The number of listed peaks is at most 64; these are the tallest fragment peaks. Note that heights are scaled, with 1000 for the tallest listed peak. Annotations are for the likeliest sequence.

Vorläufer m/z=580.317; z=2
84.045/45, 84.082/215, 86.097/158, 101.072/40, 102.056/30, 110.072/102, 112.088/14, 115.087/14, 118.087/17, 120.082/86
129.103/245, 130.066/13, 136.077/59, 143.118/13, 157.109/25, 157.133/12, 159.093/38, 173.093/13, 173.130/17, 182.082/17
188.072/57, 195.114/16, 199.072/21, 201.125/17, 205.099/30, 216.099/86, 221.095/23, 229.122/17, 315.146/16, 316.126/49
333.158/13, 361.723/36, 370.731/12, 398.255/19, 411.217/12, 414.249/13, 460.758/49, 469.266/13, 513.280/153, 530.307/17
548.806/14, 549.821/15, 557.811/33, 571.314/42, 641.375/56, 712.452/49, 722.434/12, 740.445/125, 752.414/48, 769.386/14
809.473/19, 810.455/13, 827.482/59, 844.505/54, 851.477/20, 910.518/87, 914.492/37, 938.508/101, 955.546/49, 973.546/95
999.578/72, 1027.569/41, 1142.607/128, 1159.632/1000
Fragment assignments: 205.099 y1 +W | 333.158 y2 +Q | 398.255 b3 +RQL | 513.280 b4 +D | 641.375 b5 +K | 740.445 b6 +V | 370.731 b6 2+ | 827.482 b7 +S | 414.249 b7 2+ | 955.546 b8 +Q | 315.146 y2-H2O | 316.126 y2-NH3 | 722.434 b6-H2O | 361.723 b6-H2O 2+ | 809.473 b7-H2O | 810.455 b7-NH3 | 938.508 b8-NH3 | 469.266 b8-H2O 2+ | 712.452 a6 | 571.314 parent-H2O 2+ | 1159.632 parent | 84.045 imm(Q-NH3) | 84.082 imm(K-NH3) | 86.097 imm(L/I) | 101.072 imm(Q) | 112.088 imm(R-NH3) | 159.093 imm(W)
Putative IDs:
- RQLDKVSQW (prob. 99%)
Modified residues: none | Formula: C51H82N16O15 | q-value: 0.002 | Protein's organism: Homo sapiens | Residues the ladder does not order: R1-L3

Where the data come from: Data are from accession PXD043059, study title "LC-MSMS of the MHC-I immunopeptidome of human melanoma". This one is from Homo sapiens. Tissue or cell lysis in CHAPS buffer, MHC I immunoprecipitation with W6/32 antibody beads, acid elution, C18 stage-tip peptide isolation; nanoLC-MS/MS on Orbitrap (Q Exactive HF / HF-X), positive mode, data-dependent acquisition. Conditions of this sample: extract: MHC class I immunoprecipitated peptides. Digestion enzyme: none used.